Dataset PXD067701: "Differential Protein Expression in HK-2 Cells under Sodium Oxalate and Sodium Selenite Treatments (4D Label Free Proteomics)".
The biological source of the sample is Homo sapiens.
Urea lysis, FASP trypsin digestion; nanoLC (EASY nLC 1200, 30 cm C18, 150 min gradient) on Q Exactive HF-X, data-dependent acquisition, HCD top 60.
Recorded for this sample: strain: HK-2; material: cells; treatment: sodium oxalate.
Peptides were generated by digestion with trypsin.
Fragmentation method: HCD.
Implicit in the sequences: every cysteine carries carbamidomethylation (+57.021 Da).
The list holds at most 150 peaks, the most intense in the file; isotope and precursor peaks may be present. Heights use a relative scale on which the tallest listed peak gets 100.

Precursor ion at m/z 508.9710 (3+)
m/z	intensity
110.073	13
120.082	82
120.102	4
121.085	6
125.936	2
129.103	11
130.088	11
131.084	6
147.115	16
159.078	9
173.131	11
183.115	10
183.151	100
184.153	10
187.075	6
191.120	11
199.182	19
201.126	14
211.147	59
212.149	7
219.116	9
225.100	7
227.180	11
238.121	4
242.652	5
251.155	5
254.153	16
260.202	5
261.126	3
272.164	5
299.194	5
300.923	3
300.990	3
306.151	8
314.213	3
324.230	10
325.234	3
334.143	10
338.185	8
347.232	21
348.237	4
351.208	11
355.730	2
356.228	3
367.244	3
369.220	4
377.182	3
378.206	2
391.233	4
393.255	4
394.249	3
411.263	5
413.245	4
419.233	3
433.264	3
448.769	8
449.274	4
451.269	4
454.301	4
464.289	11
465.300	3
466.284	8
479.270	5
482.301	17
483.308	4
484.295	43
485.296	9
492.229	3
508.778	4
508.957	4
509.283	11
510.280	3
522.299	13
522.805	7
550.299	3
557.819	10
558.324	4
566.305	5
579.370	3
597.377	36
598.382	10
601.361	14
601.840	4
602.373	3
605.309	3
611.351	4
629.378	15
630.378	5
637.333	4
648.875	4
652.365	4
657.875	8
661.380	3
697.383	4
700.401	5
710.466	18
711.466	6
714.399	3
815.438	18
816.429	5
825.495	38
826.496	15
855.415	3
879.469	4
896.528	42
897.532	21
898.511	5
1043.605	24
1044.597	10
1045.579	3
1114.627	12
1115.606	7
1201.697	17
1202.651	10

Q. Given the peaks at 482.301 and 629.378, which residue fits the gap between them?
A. The gap is 147.077, which matches phenylalanine (F), residue mass 147.068.

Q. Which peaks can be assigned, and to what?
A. a2 at 183.151; immonium F at 120.082; b2 at 211.147; y4 at 484.295; y8 at 896.528; y7 at 825.495; y5 at 597.377; y9 at 1043.605; y3 at 347.232; y8 iso1 at 897.532; b8 at 815.438; y6 at 710.466; b5 at 482.301; y1 at 147.115; int LSA-H2O at 254.153; y7 iso1 at 826.496; b6 at 629.378; int LS at 201.126; immonium H at 110.073; y9^2 at 522.299; y10 at 1114.627; int AF-CO at 191.120; int LS-CO at 173.131; y1-H2O at 129.103; b5-H2O at 464.289; y1-NH3 at 130.088; b3 at 324.230; int LS-H2O at 183.115; a2 iso1 at 184.153; y10^2 at 557.819; y5 iso1 at 598.382; int FAD at 334.143; y4 iso1 at 485.296; int SA at 159.078; int AF at 219.116; y4-H2O at 466.284; y12^2 at 657.875; int IHS at 338.185; y8^2 at 448.769; y9^2 iso1 at 522.805; int HS at 225.100; b2 iso1 at 212.149; int AD at 187.075; immonium F iso1 at 121.085; int SA-CO at 131.084; y6 iso1 at 711.466; b7 at 700.401; int IH at 251.155; y4^2 at 242.652; b6 iso1 at 630.378; y5^2 at 299.194; int LSA at 272.164; int DIIH at 479.270; b4 at 411.263; y2 at 260.202; y7^2 at 413.245; y8^2 iso1 at 449.274; b6-H2O at 611.351; b5 iso1 at 483.308; int IIHS at 451.269; y10^2 iso1 at 558.324; y3 iso1 at 348.237; b4-H2O at 393.255; y12-H2O^2 at 648.875; int LSAF at 419.233; int LLS at 314.213; b3 iso1 at 325.234; int SAFA at 377.182; y5-H2O at 579.370; y6^2 at 355.730

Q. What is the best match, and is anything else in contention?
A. PLLSAFADIIHSLK, probability 99%

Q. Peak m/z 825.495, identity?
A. m/z 825.495 is y7: the last 7 residues (DIIHSLK), charge 1+.